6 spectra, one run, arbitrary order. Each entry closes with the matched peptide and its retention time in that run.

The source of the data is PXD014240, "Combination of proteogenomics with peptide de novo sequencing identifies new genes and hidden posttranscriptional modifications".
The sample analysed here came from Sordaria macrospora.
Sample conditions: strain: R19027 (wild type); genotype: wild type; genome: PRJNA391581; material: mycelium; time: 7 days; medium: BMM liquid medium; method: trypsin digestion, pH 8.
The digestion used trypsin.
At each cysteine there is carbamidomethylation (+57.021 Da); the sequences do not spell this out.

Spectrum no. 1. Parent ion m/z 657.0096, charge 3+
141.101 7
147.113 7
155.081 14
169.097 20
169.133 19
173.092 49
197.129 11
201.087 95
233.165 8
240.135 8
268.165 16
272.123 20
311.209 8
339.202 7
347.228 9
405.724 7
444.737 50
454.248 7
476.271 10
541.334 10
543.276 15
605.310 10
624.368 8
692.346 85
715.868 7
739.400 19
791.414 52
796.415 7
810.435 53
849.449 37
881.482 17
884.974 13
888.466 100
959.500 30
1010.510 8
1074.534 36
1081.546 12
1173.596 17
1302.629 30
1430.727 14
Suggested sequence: AEAPAVKEVDAPVSEETVK
Confidence in the match: confident
Peak annotations:
141.101 7 int AP-CO
147.113 7 y1
155.081 14 none
169.097 20 int AP
169.133 19 int PV-CO
173.092 49 a2
197.129 11 int PV
201.087 95 b2
233.165 8 none
240.135 8 int APA
268.165 16 int PAV
272.123 20 b3
311.209 8 none
339.202 7 int APAV
347.228 9 y3
405.724 7 none
444.737 50 y8^2+
454.248 7 none
476.271 10 y4
541.334 10 none
543.276 15 none
605.310 10 y5
624.368 8 int PAVKEV
692.346 85 y6
715.868 7 y13^2+
739.400 19 none
791.414 52 y7
796.415 7 b8
810.435 53 none
849.449 37 y16^2+
881.482 17 none
884.974 13 y17^2+
888.466 100 y8
959.500 30 y9
1010.510 8 b10
1074.534 36 y10
1081.546 12 b11
1173.596 17 y11
1302.629 30 y12
1430.727 14 y13
Elution time: 33.6 minutes

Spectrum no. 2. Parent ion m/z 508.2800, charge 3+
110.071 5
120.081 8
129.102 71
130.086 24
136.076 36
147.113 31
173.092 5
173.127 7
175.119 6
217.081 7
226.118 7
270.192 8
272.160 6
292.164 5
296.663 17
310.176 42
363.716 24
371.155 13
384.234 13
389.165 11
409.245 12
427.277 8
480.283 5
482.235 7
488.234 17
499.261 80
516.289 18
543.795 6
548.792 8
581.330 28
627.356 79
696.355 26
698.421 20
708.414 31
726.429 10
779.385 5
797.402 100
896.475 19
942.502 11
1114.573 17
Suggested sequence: RINDKVTDTAVYK
Confidence in the match: confident
Peak annotations:
110.071 5 none
120.081 8 none
129.102 71 y1-H2O
130.086 24 y1-NH3
136.076 36 imm. Y
147.113 31 y1
173.092 5 int TA
173.127 7 none
175.119 6 none
217.081 7 int TD
226.118 7 none
270.192 8 b2
272.160 6 int TAV
292.164 5 y2-H2O
296.663 17 none
310.176 42 y2
363.716 24 b6^2+
371.155 13 none
384.234 13 b3
389.165 11 int TDTA
409.245 12 y3
427.277 8 none
480.283 5 y4
482.235 7 b4-NH3
488.234 17 none
499.261 80 b4
516.289 18 none
543.795 6 none
548.792 8 b10-H2O^2+
581.330 28 y5
627.356 79 b5
696.355 26 y6
698.421 20 none
708.414 31 b6-H2O
726.429 10 b6
779.385 5 y7-H2O
797.402 100 y7
896.475 19 y8
942.502 11 b8
1114.573 17 none
Elution time: 13.0 minutes

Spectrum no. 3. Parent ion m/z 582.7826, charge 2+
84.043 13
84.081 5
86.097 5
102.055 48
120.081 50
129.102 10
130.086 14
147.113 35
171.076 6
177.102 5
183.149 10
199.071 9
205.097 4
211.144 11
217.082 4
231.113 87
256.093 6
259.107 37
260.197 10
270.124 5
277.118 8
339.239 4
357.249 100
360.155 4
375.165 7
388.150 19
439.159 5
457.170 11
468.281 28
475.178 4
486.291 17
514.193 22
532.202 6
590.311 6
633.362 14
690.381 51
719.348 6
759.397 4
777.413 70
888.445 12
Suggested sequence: [-17.0265]-QFESGFEPLK
Confidence in the match: confident
Peak annotations:
84.043 13 a1
84.081 5 imm. K-NH3
86.097 5 imm. L/I
102.055 48 imm. E
120.081 50 imm. F
129.102 10 y1-H2O
130.086 14 y1-NH3
147.113 35 y1
171.076 6 none
177.102 5 int GF-CO
183.149 10 int PL-CO
199.071 9 int ES-H2O
205.097 4 int GF
211.144 11 int PL
217.082 4 int ES
231.113 87 a2
256.093 6 none
259.107 37 b2
260.197 10 y2
270.124 5 none
277.118 8 int FE
339.239 4 y3-H2O
357.249 100 y3
360.155 4 a3
375.165 7 none
388.150 19 b3
439.159 5 none
457.170 11 b4-H2O
468.281 28 y4-H2O
475.178 4 b4
486.291 17 y4
514.193 22 b5-H2O
532.202 6 b5
590.311 6 none
633.362 14 y5
690.381 51 y6
719.348 6 none
759.397 4 y7-H2O
777.413 70 y7
888.445 12 y8-H2O
Elution time: 72.7 minutes

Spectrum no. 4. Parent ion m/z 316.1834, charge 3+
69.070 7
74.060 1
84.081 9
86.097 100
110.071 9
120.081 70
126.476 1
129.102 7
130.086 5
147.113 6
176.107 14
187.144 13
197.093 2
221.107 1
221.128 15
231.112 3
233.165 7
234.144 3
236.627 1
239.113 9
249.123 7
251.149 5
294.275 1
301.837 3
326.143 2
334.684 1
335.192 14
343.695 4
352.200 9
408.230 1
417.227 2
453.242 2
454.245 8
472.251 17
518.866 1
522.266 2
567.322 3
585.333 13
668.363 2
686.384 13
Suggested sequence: IFTLHTSK
Confidence in the match: confident
Peak annotations:
69.070 7 none
74.060 1 y1^2+
84.081 9 imm. K-NH3
86.097 100 imm. L/I
110.071 9 imm. H
120.081 70 imm. F
126.476 1 none
129.102 7 y1-H2O
130.086 5 y1-NH3
147.113 6 y1
176.107 14 none
187.144 13 none
197.093 2 none
221.107 1 none
221.128 15 int FT-CO
231.112 3 int FT-H2O
233.165 7 a2
234.144 3 y2
236.627 1 y4^2+
239.113 9 int HT
249.123 7 int FT
251.149 5 int LH
294.275 1 none
301.837 3 none
326.143 2 int HTS
334.684 1 y6-H2O^2+
335.192 14 y3
343.695 4 y6^2+
352.200 9 int TLH
408.230 1 y7-H2O^2+
417.227 2 y7^2+
453.242 2 int TLHT
454.245 8 y4-H2O
472.251 17 y4
518.866 1 none
522.266 2 none
567.322 3 y5-H2O
585.333 13 y5
668.363 2 y6-H2O
686.384 13 y6
Elution time: 16.2 minutes

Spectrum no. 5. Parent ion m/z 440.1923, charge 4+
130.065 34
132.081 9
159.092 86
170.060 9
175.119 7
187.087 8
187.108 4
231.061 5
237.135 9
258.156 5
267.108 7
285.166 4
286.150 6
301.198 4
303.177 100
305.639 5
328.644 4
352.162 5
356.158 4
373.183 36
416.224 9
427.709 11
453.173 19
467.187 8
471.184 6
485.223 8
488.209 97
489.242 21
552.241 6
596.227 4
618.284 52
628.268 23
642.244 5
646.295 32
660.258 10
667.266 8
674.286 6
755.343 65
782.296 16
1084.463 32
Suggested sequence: RTDDWDDVHEADQR
Confidence in the match: confident
Peak annotations:
130.065 34 none
132.081 9 none
159.092 86 imm. W
170.060 9 none
175.119 7 y1
187.087 8 none
187.108 4 none
231.061 5 int DD
237.135 9 int VH
258.156 5 b2
267.108 7 int HE
285.166 4 y2-H2O
286.150 6 y2-NH3
301.198 4 none
303.177 100 y2
305.639 5 none
328.644 4 b5-H2O^2+
352.162 5 int DVH
356.158 4 b3-NH3
373.183 36 b3
416.224 9 none
427.709 11 y7^2+
453.173 19 int HEAD
467.187 8 int DDVH
471.184 6 b4-NH3
485.223 8 y8^2+
488.209 97 b4
489.242 21 y4
552.241 6 none
596.227 4 none
618.284 52 y5
628.268 23 none
642.244 5 none
646.295 32 a5
660.258 10 none
667.266 8 none
674.286 6 b5
755.343 65 y6
782.296 16 none
1084.463 32 y9
Elution time: 14.4 minutes

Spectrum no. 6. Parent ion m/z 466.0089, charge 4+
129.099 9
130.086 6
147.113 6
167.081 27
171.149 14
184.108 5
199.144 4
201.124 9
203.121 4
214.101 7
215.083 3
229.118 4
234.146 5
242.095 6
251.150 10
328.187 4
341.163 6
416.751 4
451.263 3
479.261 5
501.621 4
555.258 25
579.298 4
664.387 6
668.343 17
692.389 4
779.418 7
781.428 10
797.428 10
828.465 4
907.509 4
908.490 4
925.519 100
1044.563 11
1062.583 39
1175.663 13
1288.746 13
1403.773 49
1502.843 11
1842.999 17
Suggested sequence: QMVVDILHPNRPNISK
Confidence in the match: confident
Peak annotations:
129.099 9 none
130.086 6 y1-NH3
147.113 6 y1
167.081 27 none
171.149 14 int VV-CO
184.108 5 none
199.144 4 int VV
201.124 9 int IS
203.121 4 none
214.101 7 none
215.083 3 none
229.118 4 int DI
234.146 5 y2
242.095 6 b2-H2O
251.150 10 int LH
328.187 4 int VDI
341.163 6 b3-H2O
416.751 4 none
451.263 3 none
479.261 5 int DILH
501.621 4 y13^3+
555.258 25 b5-H2O
579.298 4 int PNRPN
664.387 6 none
668.343 17 b6-H2O
692.389 4 none
779.418 7 none
781.428 10 b7-H2O
797.428 10 none
828.465 4 y7
907.509 4 y8-H2O
908.490 4 y8-NH3
925.519 100 y8
1044.563 11 y9-H2O
1062.583 39 y9
1175.663 13 y10
1288.746 13 y11
1403.773 49 y12
1502.843 11 y13
1842.999 17 none
Elution time: 42.4 minutes